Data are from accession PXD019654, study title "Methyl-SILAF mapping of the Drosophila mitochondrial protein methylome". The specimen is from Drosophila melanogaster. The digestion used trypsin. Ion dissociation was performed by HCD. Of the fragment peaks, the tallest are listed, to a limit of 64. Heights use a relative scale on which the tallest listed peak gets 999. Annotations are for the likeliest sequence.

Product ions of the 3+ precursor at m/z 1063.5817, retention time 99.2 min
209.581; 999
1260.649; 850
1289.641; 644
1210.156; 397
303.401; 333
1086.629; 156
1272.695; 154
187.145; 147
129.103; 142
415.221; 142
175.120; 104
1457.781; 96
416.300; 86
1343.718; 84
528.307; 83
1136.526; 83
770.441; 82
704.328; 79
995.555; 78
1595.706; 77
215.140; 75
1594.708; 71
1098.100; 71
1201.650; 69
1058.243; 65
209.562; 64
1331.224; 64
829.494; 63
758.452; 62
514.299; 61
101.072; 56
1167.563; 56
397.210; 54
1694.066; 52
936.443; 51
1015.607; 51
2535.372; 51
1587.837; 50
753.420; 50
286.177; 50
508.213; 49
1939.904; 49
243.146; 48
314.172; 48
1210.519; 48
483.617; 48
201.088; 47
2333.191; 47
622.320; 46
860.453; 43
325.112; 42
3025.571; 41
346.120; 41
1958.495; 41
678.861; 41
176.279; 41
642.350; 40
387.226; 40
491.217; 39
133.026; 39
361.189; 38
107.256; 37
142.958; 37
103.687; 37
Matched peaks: y1 (175.12), y3 (416.30), y6 (758.45), y7 (829.49), y10 (1086.63), y12 (1272.70), y14 (1457.78), y24 2+ (1210.16), y26 2+ (1331.22), b2 (215.14), b3 (286.18), b4 (415.22), b5 (528.31), b6 (642.35), b7 (770.44), b10 (995.56), y4-NH3 (514.30), y24-NH3 2+ (1201.65), b4-H2O (397.21), b7-NH3 (753.42), a2 (187.15), a4 (387.23), internal-IAE (314.17)
Likeliest peptide: TIAELNKPGAPAPTLKENAGEASVANLDKLR [99%]
Monoisotopic mass: 3187.7201 Da; Bond coverage: 14 of 30; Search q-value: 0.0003; From protein: Succinate dehydrogenase [ubiquinone] flavoprotein subunit, mitochondrial (SdhA, Q94523); Residues: 468-498; Protein's organism: Drosophila melanogaster; Precursor neutral mass: 3187.723 Da; Order taken from the database: T1-I2, P8-A10, P11-E17, N18-A19, G20-E21, A22-V24, N26-D28, K29-L30